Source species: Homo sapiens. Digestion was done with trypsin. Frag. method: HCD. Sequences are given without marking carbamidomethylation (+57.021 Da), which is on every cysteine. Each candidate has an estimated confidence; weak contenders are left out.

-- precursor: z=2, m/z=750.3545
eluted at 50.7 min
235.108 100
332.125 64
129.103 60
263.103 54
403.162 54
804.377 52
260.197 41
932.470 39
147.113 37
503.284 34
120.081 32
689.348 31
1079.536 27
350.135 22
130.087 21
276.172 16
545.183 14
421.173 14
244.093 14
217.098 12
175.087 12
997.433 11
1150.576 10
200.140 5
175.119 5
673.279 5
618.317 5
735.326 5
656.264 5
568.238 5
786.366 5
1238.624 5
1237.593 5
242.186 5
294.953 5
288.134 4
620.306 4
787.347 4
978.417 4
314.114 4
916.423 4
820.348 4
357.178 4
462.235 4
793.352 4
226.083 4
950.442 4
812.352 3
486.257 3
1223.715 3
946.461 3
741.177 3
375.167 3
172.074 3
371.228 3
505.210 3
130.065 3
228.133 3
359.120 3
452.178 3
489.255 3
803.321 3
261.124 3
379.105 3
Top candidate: DFSAFKDADNELK (99%)
Mods: none; Elemental formula: C66H98N16O24; Theoretical neutral mass: 1498.6940 Da; Error: +0.3 ppm; Intensity explained: 84%; Neutral mass: 1498.694 Da; Residues the ladder does not order: D1-F2, N10-E11
Assigned peaks:
m/z 120.081: immonium F
m/z 129.103: y1-H2O+
m/z 130.087: y1-NH3+
m/z 147.113: y1+
m/z 226.083: NE-H2O internal
m/z 235.108: a2+
m/z 242.186: y2-H2O+
m/z 244.093: NE internal
m/z 260.197: y2+
m/z 263.103: b2+
m/z 276.172: FK internal
m/z 332.125: b3-H2O+
m/z 350.135: b3+
m/z 357.178: NEL internal
m/z 359.120: DNE internal
m/z 371.228: y3-H2O+
m/z 403.162: b4-H2O+
m/z 421.173: b4+
m/z 462.235: AFKD internal
m/z 486.257: y4-NH3+
m/z 503.284: y4+
m/z 568.238: b5+
m/z 618.317: y5+
m/z 689.348: y6+
m/z 786.366: y7-H2O+
m/z 787.347: y7-NH3+
m/z 793.352: b7-H2O+
m/z 804.377: y7+
m/z 932.470: y8+
m/z 997.433: b9+
m/z 1079.536: y9+
m/z 1150.576: y10+
m/z 1237.593: y11+